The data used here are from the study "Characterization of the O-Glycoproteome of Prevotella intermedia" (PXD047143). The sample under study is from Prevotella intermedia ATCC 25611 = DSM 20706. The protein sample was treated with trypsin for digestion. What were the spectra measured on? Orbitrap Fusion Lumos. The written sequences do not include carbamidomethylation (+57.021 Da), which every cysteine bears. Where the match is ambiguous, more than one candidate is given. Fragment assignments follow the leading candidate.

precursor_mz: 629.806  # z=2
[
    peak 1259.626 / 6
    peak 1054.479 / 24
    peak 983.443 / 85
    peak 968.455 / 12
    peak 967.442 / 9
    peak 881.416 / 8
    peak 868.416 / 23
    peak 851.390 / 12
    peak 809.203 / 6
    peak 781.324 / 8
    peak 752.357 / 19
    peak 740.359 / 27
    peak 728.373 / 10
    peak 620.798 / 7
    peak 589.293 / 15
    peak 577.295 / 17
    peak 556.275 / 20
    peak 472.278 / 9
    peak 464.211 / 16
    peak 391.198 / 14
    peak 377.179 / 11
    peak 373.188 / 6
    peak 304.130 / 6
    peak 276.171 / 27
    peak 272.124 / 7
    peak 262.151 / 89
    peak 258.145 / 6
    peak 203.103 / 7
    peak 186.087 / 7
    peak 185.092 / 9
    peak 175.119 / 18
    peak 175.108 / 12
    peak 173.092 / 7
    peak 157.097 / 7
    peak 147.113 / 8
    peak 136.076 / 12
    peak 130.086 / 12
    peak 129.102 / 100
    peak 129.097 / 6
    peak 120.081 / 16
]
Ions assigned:
175.119,y1
262.151,y2
377.179,y3
464.211,y4
577.295,y5
740.359,y6
868.416,y7
983.443,y8
556.275,y9^2+
276.171,b2
391.198,b3
851.390,y7-NH3
373.188,b3-H2O
620.798,precursor-H2O^2+
120.081,immonium F
136.076,immonium Y
Sequence: FKDQYLSDSR
Probability: 99%
Mods: none | Calculated mass: 1257.5990 Da | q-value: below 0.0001
Probably co-isolated: TTSSQYGDELR (2+), giving b2 203.103, y5 589.293, y6 752.357, y8 967.442, y9 1054.479